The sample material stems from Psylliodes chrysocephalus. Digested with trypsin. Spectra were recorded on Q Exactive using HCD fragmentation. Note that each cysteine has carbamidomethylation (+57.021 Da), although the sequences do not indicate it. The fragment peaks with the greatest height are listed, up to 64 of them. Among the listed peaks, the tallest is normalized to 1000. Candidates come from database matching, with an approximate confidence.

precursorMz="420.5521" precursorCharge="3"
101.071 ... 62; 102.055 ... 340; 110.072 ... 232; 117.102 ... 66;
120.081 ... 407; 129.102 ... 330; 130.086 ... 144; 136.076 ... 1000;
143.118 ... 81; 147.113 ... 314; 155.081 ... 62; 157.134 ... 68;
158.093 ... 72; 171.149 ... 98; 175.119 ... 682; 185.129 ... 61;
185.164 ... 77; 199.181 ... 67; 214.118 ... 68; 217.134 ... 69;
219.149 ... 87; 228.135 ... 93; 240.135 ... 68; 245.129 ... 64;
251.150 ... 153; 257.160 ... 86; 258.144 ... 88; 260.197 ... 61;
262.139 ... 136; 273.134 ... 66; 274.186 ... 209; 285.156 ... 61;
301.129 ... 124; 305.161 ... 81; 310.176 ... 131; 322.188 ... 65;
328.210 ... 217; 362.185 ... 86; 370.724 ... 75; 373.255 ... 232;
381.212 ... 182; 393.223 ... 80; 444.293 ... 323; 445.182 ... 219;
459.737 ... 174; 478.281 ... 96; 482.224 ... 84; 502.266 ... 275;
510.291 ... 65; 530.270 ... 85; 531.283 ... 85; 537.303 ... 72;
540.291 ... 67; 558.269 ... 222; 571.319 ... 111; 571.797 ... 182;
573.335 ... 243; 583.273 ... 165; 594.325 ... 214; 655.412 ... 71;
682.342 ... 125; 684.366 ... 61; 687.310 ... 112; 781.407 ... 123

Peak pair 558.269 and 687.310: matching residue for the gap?
Between the peaks lies a gap of 129.041, matching glutamate (E), for which the residue mass is 129.043.

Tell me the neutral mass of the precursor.
1258.634 Da [(m/z − 1.00728) × 3].

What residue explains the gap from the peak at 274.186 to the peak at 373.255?
Observed difference: 99.069. Matching residue: valine (V). Residue mass: 99.068.

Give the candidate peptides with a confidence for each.
HYSGLEEAVVR (confidence 99%)

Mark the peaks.
102.055 Imm-E, 110.072 Imm-H, 136.076 Imm-Y, 158.093 y1-NH3+, 175.119 y1+, 240.135 int(SGL-H2O), 257.160 y2-NH3+, 258.144 int(SGL), 273.134 a2+, 274.186 y2+, 301.129 b2+, 373.255 y3+, 444.293 y4+, 445.182 b4+, 530.270 a5+, 558.269 b5+, 573.335 y5+, 684.366 y6-H2O+, 687.310 b6+

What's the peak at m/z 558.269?
m/z 558.269 is labelled b5+, which refers to the first 5 residues (HYSGL), charge 1+.